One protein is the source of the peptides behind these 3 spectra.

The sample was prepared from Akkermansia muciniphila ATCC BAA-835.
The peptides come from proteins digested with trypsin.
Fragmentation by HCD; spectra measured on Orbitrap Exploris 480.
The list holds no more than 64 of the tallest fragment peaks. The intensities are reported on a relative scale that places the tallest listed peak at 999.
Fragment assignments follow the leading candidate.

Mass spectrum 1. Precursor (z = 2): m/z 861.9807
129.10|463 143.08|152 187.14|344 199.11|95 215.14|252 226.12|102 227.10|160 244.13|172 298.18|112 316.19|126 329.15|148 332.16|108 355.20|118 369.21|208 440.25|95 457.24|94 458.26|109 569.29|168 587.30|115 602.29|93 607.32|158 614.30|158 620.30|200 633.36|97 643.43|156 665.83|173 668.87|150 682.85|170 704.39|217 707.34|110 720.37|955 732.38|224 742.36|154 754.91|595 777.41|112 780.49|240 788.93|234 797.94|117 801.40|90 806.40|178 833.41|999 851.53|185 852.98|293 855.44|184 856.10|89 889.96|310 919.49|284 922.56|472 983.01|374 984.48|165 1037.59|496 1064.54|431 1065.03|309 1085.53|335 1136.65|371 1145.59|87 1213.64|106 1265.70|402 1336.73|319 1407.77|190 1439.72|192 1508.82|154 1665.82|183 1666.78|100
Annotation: 643.43 -> y5, 780.49 -> y6, 851.53 -> y7, 922.56 -> y8, 1037.59 -> y9, 1136.65 -> y10, 1265.70 -> y11, 633.36 -> y11++, 1336.73 -> y12, 668.87 -> y12++, 1407.77 -> y13, 704.39 -> y13++, 1508.82 -> y14, 754.91 -> y14++, 215.14 -> b2, 316.19 -> b3, 458.26 -> b5, 587.30 -> b6, 801.40 -> b8, 682.85 -> b13++, 732.38 -> b14++, 788.93 -> b15++, 129.10 -> y1-H2O, 298.18 -> b3-H2O, 369.21 -> b4-H2O, 440.25 -> b5-H2O, 569.29 -> b6-H2O, 187.14 -> a2, 852.98 -> p-H2O++, 143.08 -> internal-AA, 226.12 -> internal-TAA-H2O, 244.13 -> internal-TAA
Leading candidate: TLTAAEVDAAHQRVLK (prob. 99%)

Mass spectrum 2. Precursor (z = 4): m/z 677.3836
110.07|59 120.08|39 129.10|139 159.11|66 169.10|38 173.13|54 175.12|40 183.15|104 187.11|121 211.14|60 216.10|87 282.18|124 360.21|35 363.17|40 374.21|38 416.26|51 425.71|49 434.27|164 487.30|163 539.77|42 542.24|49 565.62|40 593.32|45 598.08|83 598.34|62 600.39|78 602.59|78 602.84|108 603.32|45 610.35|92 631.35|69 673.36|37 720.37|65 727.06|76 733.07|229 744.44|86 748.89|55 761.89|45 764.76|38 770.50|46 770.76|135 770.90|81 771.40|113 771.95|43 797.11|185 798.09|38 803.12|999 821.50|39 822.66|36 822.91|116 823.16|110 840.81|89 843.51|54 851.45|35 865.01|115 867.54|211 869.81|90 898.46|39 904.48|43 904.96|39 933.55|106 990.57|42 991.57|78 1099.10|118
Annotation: 175.12 -> y1, 416.26 -> y4, 487.30 -> y5, 600.39 -> y6, 770.50 -> y8, 867.54 -> y9, 434.27 -> y9++, 771.95 -> y15++, 821.50 -> y16++, 865.01 -> y17++, 933.55 -> y18++, 1099.10 -> y21++, 733.07 -> y21+++, 770.76 -> y22+++, 803.12 -> y23+++, 602.59 -> y23++++, 840.81 -> y24+++, 869.81 -> y25+++, 187.11 -> b2, 169.10 -> b2-H2O, 282.18 -> b3-H2O, 159.11 -> a2, 183.15 -> internal-LP-CO, 211.14 -> internal-LP, 542.24 -> internal-PLSED, 110.07 -> immonium H, 602.84 -> y23++++ isotope
Leading candidate: VSLPLSEDHSVLRPAHTPGLIAAAVR (prob. 99%)

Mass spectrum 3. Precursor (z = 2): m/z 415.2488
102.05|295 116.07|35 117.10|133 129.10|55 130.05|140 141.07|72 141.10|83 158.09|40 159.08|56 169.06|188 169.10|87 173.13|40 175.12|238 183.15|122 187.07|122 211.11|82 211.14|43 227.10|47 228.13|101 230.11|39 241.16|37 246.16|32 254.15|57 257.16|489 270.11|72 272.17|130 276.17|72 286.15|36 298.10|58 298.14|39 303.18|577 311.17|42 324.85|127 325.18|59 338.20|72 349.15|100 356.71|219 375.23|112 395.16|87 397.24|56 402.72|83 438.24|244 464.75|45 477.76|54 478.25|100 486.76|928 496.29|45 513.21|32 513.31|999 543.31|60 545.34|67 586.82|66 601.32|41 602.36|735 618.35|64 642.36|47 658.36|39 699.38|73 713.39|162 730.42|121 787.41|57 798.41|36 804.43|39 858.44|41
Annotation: 175.12 -> y1, 276.17 -> y2, 375.23 -> y3, 545.34 -> y5, 602.36 -> y6, 730.42 -> y7, 228.13 -> b2, 158.09 -> y1-NH3, 713.39 -> y7-NH3, 356.71 -> y7-H2O++, 211.11 -> b2-NH3, 438.24 -> b5-NH3, 257.16 -> a3
Leading candidate: VQGGIVTR (prob. 99%)

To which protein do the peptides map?
Phenylalanine--tRNA ligase beta subunit (pheT, B2UP38).

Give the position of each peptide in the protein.
VQGGIVTR (272-279), VSLPLSEDHSVLRPAHTPGLIAAAVR (576-601), TLTAAEVDAAHQRVLK (812-827).

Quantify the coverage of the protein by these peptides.
Out of 839 residues, 50; that is 6%.